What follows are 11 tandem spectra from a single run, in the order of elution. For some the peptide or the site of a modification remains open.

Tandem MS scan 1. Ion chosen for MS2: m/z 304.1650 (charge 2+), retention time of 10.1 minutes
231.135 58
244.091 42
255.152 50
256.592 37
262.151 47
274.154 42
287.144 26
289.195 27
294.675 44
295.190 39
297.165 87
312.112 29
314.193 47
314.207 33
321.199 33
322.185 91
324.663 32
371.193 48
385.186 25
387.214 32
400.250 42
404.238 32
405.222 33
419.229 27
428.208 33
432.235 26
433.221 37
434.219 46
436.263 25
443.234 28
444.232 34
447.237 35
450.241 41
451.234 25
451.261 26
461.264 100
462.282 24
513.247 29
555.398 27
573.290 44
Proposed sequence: unknown
Neutral mass: 606.315 Da

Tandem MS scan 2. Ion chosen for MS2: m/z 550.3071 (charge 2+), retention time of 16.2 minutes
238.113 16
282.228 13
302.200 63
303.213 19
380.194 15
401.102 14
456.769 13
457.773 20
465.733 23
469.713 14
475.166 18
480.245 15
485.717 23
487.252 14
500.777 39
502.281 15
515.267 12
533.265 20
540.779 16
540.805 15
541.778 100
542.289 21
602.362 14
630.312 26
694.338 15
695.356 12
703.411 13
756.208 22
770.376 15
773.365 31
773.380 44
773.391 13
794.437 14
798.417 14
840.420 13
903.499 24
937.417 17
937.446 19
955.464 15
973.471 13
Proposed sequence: VPAETAEVRK (confidence 85%); or anything else (confidence 15%)
Chemical formula: C47H82N14O16; Calculated mass: 1098.6033 Da; Explained intensity: 15%; Protein's organism: Candidatus Lokiarchaeum; Neutral mass: 1098.600 Da
Fragment annotation:
- y2, 303.213
- b5-H2O, 480.245
- y9++, 500.777
- y5, 602.362
- y6, 703.411
- y8, 903.499

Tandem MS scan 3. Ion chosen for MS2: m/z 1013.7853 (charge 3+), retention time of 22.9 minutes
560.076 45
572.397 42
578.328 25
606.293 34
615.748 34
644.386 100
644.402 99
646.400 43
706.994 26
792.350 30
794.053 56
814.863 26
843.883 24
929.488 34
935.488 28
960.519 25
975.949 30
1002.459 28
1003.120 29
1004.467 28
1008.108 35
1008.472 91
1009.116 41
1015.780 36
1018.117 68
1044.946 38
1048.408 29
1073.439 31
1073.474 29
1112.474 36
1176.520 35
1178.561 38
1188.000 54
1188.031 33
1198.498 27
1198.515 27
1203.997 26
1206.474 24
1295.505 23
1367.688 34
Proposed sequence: none found
Neutral mass: 3038.334 Da

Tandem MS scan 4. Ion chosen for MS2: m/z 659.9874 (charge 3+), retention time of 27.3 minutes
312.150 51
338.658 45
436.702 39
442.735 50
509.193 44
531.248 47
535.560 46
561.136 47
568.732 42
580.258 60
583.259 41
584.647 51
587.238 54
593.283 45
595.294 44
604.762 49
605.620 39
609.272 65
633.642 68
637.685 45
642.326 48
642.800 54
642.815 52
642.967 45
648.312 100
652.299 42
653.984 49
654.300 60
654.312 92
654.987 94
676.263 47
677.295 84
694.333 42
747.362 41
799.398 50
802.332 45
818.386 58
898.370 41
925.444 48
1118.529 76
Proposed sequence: QQTQHAVEGDC(+57.02)DIHVLK (confidence 30%); or anything else (confidence 70%)
Neutral mass: 1976.940 Da
Fragment annotation:
- b5++, 312.150
- b6-H2O++, 338.658
- y7++, 442.735
- y10++, 593.283
- y11++, 642.815
- parent-H2O+++, 653.984
- parent-NH3+++, 654.312
- b12-H2O++, 676.263
- b6-NH3, 677.295
- b6, 694.333
- y16++, 925.444

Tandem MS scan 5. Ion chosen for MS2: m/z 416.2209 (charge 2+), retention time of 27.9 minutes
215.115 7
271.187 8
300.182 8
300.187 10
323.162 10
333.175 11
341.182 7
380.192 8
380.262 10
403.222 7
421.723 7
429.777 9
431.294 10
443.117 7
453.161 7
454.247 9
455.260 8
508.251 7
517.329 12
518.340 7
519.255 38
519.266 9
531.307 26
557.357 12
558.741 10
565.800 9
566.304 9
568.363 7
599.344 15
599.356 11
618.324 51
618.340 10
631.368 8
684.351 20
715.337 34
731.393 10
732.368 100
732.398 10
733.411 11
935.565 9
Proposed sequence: VNVWGEK (confidence 85%); or anything else (confidence 15%)
Chemical formula: C38H58N10O11; Calculated mass: 830.4287 Da; Explained intensity: 40%; Protein's organism: Candidatus Lokiarchaeum; Neutral mass: 830.427 Da
Fragment annotation:
- y3, 333.175
- y4, 519.255
- y5, 618.324
- y6-NH3, 715.337
- y6, 732.368

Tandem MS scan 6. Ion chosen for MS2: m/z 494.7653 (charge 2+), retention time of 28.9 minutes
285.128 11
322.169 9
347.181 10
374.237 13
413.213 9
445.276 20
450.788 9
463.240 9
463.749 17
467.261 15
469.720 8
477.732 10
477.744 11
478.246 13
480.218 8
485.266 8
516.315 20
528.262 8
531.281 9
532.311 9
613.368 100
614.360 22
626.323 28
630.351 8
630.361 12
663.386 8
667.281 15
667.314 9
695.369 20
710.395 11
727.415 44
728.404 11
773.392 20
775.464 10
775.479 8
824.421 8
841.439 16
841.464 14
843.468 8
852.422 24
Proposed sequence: FNNPAANIK (confidence 98%)
Chemical formula: C44H69N13O13; Calculated mass: 987.5138 Da; Explained intensity: 39%; Protein's organism: Candidatus Lokiarchaeum; Neutral mass: 987.516 Da
Fragment annotation:
- y3, 374.237
- y4, 445.276
- int. PAANI, 467.261
- y5, 516.315
- y6, 613.368
- y7-NH3, 710.395
- y7, 727.415
- b8-H2O, 824.421
- y8, 841.464

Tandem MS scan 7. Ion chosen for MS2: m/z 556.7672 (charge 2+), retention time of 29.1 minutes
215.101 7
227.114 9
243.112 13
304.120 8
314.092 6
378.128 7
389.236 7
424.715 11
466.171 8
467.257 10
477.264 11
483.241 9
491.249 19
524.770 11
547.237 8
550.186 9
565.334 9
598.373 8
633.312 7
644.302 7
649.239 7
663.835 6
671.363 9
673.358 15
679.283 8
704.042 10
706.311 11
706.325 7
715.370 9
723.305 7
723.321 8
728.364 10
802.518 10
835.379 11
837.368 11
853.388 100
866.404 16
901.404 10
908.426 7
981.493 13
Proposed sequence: MKFDDSELK (confidence 75%); or anything else (confidence 25%)
Neutral mass: 1111.520 Da
Fragment annotation:
- b2-NH3, 243.112
- int. FDD, 378.128
- y3, 389.236
- y8++, 491.249
- y6, 706.325
- y7-H2O, 835.379
- y7, 853.388
- y8, 981.493

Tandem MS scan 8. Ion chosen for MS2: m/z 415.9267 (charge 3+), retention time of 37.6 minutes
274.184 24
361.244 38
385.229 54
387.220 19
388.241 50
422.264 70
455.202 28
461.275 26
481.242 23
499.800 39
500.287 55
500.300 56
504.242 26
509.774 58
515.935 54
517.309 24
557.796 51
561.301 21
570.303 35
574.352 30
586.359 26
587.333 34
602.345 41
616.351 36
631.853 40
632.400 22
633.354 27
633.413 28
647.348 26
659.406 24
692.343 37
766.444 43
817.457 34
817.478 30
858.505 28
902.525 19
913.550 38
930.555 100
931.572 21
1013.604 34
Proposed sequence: no reliable match
Neutral mass: 1244.758 Da

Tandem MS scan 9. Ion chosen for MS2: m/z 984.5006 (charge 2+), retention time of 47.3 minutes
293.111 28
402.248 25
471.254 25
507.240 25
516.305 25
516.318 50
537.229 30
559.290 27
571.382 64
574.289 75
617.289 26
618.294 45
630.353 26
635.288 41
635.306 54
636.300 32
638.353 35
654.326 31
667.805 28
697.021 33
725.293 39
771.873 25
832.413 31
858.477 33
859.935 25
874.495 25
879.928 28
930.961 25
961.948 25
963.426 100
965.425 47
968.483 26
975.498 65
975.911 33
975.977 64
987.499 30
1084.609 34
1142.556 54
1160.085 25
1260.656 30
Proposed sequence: FQTDYTQNLNLNALQGK (confidence 60%); or anything else (confidence 40%)
Neutral mass: 1966.987 Da
Fragment annotation:
- y5, 516.318
- y6, 630.353
- parent-H2O++, 975.498
- parent-NH3++, 975.977
- y10, 1084.609

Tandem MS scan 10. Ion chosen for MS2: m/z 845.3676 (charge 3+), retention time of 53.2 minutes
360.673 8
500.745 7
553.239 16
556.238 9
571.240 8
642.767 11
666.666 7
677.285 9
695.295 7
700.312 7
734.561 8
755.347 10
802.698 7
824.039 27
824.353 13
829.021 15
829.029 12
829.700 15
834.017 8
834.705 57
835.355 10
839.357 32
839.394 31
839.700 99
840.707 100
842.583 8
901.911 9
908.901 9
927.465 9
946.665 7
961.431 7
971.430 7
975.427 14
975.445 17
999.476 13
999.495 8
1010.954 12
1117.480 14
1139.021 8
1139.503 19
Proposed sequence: unidentified
Neutral mass: 2533.081 Da

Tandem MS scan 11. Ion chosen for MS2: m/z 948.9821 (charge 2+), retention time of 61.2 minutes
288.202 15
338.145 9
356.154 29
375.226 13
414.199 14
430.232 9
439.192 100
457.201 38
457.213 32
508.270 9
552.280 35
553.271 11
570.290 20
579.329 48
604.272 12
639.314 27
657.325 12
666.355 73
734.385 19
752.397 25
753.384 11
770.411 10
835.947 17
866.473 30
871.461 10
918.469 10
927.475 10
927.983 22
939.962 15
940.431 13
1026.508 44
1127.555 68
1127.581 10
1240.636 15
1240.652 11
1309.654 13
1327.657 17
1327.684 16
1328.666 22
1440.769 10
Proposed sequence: DINGGSILNINFSQNYK (confidence 60%); or DINGGISLNINFSQNYK (confidence 25%); or anything else (confidence 15%)
The peaks leave doubt about the order of one residue pair.
Neutral mass: 1895.950 Da
Fragment annotation under the best match:
- b5-H2O, 439.192
- b5, 457.201
- y4, 552.280
- y5, 639.314
- b7, 657.325
- b8-H2O, 752.397
- b8-NH3, 753.384
- b8, 770.411
- y9, 1127.555
- y10, 1240.636
- b13-H2O, 1327.657
- b13-NH3, 1328.666
- y12, 1440.769

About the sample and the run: Biological source: Candidatus Lokiarchaeum ossiferum. Conditions of this sample: material: formaldehyde-crosslinked cell lysate; treatment: IgG beads (control); extract: immunoprecipitation, on-bead digest. Proteins were subjected to digestion with trypsin. The measurements were made on timsTOF HT.